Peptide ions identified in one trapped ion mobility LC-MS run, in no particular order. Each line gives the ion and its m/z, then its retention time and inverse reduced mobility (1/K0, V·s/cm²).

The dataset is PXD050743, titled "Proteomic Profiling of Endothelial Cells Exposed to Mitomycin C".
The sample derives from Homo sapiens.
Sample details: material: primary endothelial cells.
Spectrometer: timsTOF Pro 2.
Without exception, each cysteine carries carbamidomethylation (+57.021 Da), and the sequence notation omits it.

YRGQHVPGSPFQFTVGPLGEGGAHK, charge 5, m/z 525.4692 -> 1/K0 0.852, RT 36.2 min
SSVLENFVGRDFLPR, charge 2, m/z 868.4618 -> 1/K0 1.117, RT 52.5 min
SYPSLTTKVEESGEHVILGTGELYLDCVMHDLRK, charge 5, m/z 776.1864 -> 1/K0 0.966, RT 60.2 min
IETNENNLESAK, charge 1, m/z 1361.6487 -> 1/K0 1.538, RT 10.6 min
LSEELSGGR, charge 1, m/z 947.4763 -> 1/K0 1.127, RT 18.8 min
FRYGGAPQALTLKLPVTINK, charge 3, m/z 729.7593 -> 1/K0 0.979, RT 46.1 min
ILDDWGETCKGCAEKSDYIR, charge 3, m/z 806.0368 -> 1/K0 0.968, RT 25.5 min
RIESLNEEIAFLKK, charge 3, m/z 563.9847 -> 1/K0 0.822, RT 44.3 min
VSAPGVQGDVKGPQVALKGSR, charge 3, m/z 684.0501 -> 1/K0 0.950, RT 20.3 min
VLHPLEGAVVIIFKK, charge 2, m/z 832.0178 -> 1/K0 1.136, RT 47.5 min
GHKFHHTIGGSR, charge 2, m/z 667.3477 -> 1/K0 0.917, RT 5.4 min
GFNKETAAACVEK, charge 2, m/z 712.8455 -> 1/K0 0.963, RT 10.8 min
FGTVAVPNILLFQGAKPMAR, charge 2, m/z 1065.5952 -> 1/K0 1.302, RT 56.6 min
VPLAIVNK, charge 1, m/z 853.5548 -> 1/K0 1.194, RT 60.6 min
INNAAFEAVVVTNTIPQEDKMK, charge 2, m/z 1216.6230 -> 1/K0 1.294, RT 43.3 min
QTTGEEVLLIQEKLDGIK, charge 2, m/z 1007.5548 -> 1/K0 1.225, RT 47.4 min
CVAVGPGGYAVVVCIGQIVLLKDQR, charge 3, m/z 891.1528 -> 1/K0 1.101, RT 60.9 min
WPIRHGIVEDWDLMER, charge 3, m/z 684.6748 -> 1/K0 0.842, RT 44.4 min
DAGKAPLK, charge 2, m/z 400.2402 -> 1/K0 0.786, RT 6.4 min
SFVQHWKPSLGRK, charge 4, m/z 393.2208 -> 1/K0 0.692, RT 17.4 min
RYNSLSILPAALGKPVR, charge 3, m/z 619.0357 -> 1/K0 0.940, RT 38.6 min
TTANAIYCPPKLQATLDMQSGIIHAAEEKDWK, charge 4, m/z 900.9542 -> 1/K0 1.076, RT 49.9 min
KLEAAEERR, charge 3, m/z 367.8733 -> 1/K0 0.701, RT 5.8 min
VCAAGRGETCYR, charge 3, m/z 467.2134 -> 1/K0 0.761, RT 7.2 min
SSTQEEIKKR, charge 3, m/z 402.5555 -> 1/K0 0.683, RT 5.4 min
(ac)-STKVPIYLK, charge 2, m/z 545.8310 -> 1/K0 0.904, RT 30.4 min
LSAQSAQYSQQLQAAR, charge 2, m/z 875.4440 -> 1/K0 1.048, RT 18.2 min
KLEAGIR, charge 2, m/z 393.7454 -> 1/K0 0.742, RT 8.5 min
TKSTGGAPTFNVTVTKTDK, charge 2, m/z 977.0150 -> 1/K0 1.129, RT 17.2 min
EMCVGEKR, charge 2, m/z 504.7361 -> 1/K0 0.821, RT 6.9 min
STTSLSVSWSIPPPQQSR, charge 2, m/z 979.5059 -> 1/K0 1.113, RT 41.0 min
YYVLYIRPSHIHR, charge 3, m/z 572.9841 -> 1/K0 0.821, RT 23.4 min
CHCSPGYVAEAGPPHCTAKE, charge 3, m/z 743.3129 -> 1/K0 0.973, RT 11.5 min
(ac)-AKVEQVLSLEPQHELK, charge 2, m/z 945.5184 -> 1/K0 1.131, RT 39.9 min
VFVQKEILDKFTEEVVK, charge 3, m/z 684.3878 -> 1/K0 0.895, RT 48.9 min
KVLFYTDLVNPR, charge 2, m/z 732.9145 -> 1/K0 1.037, RT 38.1 min
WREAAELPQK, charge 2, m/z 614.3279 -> 1/K0 0.909, RT 14.5 min
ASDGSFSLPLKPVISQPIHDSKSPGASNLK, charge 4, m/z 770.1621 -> 1/K0 0.971, RT 38.8 min
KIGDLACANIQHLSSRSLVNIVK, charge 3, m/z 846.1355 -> 1/K0 1.047, RT 35.1 min
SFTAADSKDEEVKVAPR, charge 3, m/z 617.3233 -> 1/K0 0.912, RT 14.5 min